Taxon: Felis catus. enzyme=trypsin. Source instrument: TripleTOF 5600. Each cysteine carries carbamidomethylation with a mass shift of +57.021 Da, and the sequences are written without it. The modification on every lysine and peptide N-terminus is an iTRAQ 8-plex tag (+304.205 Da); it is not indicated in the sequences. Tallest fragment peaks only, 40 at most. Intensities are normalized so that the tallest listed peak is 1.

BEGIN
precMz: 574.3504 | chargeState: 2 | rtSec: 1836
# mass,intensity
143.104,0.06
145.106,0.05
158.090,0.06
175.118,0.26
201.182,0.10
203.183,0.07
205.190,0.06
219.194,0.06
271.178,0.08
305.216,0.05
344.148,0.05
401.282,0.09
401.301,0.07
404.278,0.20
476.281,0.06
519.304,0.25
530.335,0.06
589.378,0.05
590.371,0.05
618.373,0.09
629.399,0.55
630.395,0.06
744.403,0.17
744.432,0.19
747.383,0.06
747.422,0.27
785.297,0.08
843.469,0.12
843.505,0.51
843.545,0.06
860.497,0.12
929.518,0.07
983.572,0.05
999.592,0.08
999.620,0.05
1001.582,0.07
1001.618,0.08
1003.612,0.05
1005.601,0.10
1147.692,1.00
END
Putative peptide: VDVEILR
Confidence: 0.99
Modifications: only the fixed ones | Precursor mass error: -4.6 ppm | Intensity explained: 59% | Protein match: Cadherin domain-containing protein (DSC2, A0ABI7X752) | Protein positions: 369-375 | Measured neutral mass: 1146.686 Da | Order taken from the database: none
Fragment annotation: 158.09 [y1-17], 175.12 [y1], 271.18 [y2-17], 401.28 [y3], 404.28 [b1], 519.30 [b2], 530.34 [y4], 590.37 [a3], 618.37 [b3], 629.40 [y5], 744.43 [y6], 747.42 [b4], 860.50 [b5], 1147.69 [precursor]